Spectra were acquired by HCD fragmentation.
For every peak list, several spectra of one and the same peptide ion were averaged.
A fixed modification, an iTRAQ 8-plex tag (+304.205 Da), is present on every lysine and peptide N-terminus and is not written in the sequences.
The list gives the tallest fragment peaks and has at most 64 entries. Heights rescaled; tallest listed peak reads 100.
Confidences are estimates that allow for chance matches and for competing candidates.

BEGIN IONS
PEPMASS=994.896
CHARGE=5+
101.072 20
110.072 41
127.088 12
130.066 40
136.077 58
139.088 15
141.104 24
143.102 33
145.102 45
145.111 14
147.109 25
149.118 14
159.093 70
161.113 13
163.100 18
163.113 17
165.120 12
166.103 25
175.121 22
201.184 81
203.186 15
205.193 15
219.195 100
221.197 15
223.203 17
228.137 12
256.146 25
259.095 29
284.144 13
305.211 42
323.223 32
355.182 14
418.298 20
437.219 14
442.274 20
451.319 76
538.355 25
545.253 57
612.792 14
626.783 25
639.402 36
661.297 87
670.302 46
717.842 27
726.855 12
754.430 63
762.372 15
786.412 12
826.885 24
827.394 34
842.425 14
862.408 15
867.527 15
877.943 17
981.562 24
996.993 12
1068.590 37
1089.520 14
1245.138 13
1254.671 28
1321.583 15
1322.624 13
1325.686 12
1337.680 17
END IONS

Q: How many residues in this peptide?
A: 37 residues in total.

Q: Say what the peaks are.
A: y1 +K (451.319), y2 +S (538.355), y3 +T (639.402), y4 +D (754.430), y5 +I (867.527), y6 +N (981.562), y7 +S (1068.590), y8 +W (1254.671), y9 +A (1325.686), b1 +H (442.274), b5^2 (437.219), b7 +TD (1089.520), b7^2 (545.253), b8^2 +Y (626.783), b9^2 +S (670.302), b10^2 +I (726.855), b11^2 +A (762.372), b12^2 +E (826.885), b13^2 +A (862.408), b19^2 (1337.680), b9-H2O (1321.583), b9-H2O^2 (661.297), b10-H2O^2 (717.842), int. IN (228.137), int. PW-CO (256.146), int. PW (284.144), int. PWA (355.182), H immonium (110.072), Y immonium (136.077), W immonium (159.093), cleaved tag (305.211), b12^2+i (827.394)

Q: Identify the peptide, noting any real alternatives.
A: HMNADTDYSIAEAAFNKGETAMTINGPWAWSNIDTSK, 99%